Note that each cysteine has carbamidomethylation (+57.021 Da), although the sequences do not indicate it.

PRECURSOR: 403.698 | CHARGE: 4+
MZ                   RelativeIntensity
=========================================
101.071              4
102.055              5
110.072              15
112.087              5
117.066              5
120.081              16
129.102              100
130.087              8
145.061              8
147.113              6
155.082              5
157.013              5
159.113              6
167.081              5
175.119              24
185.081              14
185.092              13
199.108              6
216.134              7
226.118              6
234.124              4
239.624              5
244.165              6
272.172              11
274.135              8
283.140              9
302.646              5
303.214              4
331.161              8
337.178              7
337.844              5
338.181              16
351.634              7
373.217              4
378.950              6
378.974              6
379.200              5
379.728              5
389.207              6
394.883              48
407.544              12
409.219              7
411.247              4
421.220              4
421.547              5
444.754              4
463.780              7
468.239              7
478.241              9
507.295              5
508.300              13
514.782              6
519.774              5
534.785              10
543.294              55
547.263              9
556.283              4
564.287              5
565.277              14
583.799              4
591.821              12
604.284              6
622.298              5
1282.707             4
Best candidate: unknown
Measured neutral mass: 1610.763 Da

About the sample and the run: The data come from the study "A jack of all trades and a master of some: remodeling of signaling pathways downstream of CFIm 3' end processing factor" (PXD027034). The origin of the sample is Homo sapiens. Sample details: material: cultured cells (cell line). Instrument = Q Exactive HF.